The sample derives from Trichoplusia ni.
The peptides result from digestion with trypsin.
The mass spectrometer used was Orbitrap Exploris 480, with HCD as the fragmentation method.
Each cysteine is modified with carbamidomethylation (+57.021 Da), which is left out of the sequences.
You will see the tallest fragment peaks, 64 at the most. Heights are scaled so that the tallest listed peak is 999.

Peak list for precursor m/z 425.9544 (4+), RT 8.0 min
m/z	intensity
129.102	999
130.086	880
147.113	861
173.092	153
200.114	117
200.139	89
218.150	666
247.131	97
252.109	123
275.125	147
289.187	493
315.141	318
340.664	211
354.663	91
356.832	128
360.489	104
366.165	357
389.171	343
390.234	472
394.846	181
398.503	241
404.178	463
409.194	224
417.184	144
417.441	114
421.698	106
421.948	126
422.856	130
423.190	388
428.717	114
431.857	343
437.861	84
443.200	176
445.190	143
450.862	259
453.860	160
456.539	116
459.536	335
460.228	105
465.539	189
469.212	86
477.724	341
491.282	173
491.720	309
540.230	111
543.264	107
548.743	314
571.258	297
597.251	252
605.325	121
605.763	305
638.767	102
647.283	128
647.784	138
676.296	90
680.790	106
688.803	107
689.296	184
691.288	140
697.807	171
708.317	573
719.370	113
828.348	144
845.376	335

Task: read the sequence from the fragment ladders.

Precursor m/z 425.9544 at 4+ works out to 1699.788 Da neutral mass.

y ladder from the C-terminus, baseline water + proton = 19.018:
y1 147.113: +128.095 = K
y2 218.150: +71.037 = A
y3 289.187: +71.037 = A
y4 390.234: +101.047 = T
y5 491.282: +101.048 = T
y6 605.325: +114.043 = N
y7 719.370: +114.045 = N
Final y -> MH+: 981.43 = an unassigned stretch

b ions read from the N-terminal end; the starting point is a proton (1.007):
b? 200.114: +199.107 = perhaps A + Q (order unknown)
b? 315.141: +115.027 = D
b? 443.200: +128.059 = Q
b? 571.258: +128.058 = Q
b? 708.317: +137.059 = H
b? 845.376: +137.059 = H

b 845.376 plus y 719.370 differs from the neutral mass plus two protons by 137.06 = H

Partial sequence: (199.107 Da)DQQHHHNNTTAAK.

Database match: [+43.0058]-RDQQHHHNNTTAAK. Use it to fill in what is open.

- [+43.0058]-R: calculated 199.107, observed 199.107
Peptide mass: 1699.789 Da (calculated).

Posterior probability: 0.90
Fragment annotation: y1-18 = 129.102 | y1-17 = 130.086 | y1 = 147.113 | y2 = 218.150 | b5 = 708.317 | y3 = 289.187 | y4 = 390.234 | b9^3 = 404.178 | b6^2 = 423.190 | b8^3 = 366.165 | internal HHN = 389.171 | b6 = 845.376 | b2 = 315.141 | b8^2 = 548.743 | b7^2 = 491.720 | b9^2 = 605.763 | b4 = 571.258 | b9-17^2 = 597.251 | b3 = 443.200 | y5 = 491.282 | b11-18^2 = 697.807 | internal TA = 173.092 | internal HH = 275.125 | b6-17 = 828.348 | b5-17 = 691.288 | b10-18^2 isotope = 647.784 | b10-18^2 = 647.283 | prec-17^4 isotope = 421.948 | internal HN = 252.109 | y6 = 605.325 | b1 = 200.114 | y8^2 = 428.717 | y7 = 719.370 | b8-17^2 = 540.230 | a4 = 543.264 | prec-17^4 = 421.698 | internal HH-28 = 247.131 | b5^2 = 354.663 | y2-18 = 200.139 | b10^3 = 437.861